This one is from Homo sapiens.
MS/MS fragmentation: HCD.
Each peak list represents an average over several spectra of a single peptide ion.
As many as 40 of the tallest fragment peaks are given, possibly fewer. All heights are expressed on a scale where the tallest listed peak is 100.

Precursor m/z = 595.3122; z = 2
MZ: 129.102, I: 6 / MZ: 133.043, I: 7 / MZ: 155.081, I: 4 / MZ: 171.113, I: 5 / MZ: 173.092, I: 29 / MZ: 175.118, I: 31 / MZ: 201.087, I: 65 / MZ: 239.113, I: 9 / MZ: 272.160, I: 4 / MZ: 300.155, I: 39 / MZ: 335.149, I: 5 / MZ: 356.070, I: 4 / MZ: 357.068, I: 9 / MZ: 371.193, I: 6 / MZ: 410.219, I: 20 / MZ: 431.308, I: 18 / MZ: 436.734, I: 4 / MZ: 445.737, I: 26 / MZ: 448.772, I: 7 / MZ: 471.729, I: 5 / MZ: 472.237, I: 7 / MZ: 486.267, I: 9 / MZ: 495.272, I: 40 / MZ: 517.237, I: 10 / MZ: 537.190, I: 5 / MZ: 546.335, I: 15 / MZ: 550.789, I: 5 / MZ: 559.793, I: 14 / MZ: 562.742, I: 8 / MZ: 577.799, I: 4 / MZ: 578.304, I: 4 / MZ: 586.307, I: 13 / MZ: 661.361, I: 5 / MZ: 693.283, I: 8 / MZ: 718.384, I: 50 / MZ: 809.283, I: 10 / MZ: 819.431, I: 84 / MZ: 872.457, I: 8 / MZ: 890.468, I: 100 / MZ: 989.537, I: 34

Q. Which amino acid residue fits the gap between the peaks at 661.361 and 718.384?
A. Here the gap is 57.023, a match for glycine (G) with its residue mass of 57.021.

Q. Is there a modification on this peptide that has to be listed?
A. No, nothing to report.

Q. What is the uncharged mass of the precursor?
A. Result 1188.610 Da; calc: (m/z − 1.00728) × 2.

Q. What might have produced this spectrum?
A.
1. AEVATGDDKKR - 0.99

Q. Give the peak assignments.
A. 890.468 [y8] | 819.431 [y7] | 201.087 [b2] | 718.384 [y6] | 495.272 [y9^2] | 300.155 [b3] | 989.537 [y9] | 175.118 [y1] | 173.092 [a2] | 445.737 [y8^2] | 410.219 [y7^2] | 431.308 [y3] | 546.335 [y4] | 559.793 [y10^2] | 586.307 [parent-18^2] | 486.267 [y9-18^2] | 872.457 [y8-18] | 472.237 [b5] | 371.193 [b4] | 550.789 [y10-18^2] | 171.113 [VA internal] | 661.361 [y5] | 272.160 [a3] | 436.734 [y8-18^2]

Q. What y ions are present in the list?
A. y1, y3, y4, y5, y6, y7, y8, y9 and y10.

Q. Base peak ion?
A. Peak at m/z 890.468, assigned y8: the last 8 residues (ATGDDKKR), charge 1+.

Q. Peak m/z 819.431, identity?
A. m/z 819.431 = y7; the last 7 residues (TGDDKKR), charge 1+.

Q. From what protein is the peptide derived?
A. 14-3-3 protein sigma (SFN, P31947), residues 132 to 142.